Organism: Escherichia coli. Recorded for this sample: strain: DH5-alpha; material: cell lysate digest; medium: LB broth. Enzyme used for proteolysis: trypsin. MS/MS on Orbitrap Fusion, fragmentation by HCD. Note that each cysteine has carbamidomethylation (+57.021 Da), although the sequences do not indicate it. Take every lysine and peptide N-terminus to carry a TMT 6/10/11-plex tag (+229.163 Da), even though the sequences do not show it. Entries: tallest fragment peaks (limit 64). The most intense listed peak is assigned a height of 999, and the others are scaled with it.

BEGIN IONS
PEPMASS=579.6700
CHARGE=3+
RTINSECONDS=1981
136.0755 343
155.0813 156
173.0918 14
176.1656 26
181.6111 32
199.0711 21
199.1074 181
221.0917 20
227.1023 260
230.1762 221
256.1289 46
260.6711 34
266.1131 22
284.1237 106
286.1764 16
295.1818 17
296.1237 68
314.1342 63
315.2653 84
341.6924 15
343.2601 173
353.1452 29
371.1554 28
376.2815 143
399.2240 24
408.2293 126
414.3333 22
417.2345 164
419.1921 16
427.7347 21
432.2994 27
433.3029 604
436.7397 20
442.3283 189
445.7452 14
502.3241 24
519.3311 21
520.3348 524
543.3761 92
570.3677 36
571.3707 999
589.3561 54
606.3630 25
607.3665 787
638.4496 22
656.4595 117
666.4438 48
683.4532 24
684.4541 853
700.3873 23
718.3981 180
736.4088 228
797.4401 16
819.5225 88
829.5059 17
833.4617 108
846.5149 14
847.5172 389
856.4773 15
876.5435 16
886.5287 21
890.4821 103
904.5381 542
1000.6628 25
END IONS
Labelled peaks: 376.28 (y1 +K); 433.30 (y2 +G); 520.33 (y3 +S); 260.67 (y3++); 607.37 (y4 +S); 736.41 (y5 +E); 833.46 (y6 +P); 417.23 (y6++); 890.48 (y7 +G); 445.75 (y7++); 343.26 (b1 +I); 442.33 (b2 +V); 571.37 (b3 +E); 684.45 (b4 +I); 847.52 (b5 +Y); 904.54 (b6 +G); 502.32 (y3-H2O); 589.36 (y4-H2O); 295.18 (y4-H2O++); 718.40 (y5-H2O); 408.23 (y6-H2O++); 436.74 (y7-H2O++); 666.44 (b4-H2O); 829.51 (b5-H2O); 886.53 (b6-H2O); 315.27 (a1); 414.33 (a2); 543.38 (a3); 656.46 (a4); 819.52 (a5); 876.54 (a6); 155.08 (int(GP)); 199.11 (int(PE-CO)); 221.09 (int(YG)); 227.10 (int(PE)); 266.11 (int(GPE-H2O)); 284.12 (int(GPE)); 136.08 (imm. Y)
Candidates, best first:
- IVEIYGPESSGK - secure, 99%
Elemental formula: C73[13C]8H131N15[15N]2O24
Share of listed intensity explained: 90%
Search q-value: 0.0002
Residues the ladder does not order: none